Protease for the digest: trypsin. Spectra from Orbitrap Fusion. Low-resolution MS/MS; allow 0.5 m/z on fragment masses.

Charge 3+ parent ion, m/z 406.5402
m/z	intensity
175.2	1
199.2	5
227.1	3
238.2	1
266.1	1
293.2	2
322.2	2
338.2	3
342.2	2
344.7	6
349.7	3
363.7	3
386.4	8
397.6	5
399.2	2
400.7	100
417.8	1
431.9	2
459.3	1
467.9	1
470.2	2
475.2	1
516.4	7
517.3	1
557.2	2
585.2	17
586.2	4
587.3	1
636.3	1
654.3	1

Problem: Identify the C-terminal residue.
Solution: Arginine [R].

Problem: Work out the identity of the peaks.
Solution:
338.2	y2
322.2	y5++
386.4	y6++
516.4	y8++
344.7	y8+++
431.9	b8-H2O++
400.7	p-H2O+++

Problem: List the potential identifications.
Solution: EGPYKPAHYR
Conf.: 99%

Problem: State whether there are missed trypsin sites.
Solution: Zero.

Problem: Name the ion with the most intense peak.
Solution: The signal at m/z 400.7 is annotated p-H2O+++: the whole peptide after loss of water.

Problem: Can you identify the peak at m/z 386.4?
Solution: At m/z 386.4: y6++, corresponding to the last 6 residues (KPAHYR), charge 2+.

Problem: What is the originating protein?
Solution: Adenosylhomocysteinase (KP509_08G040700, A0A8T2U511), residues 475 to 484 (shared; other genes: 1).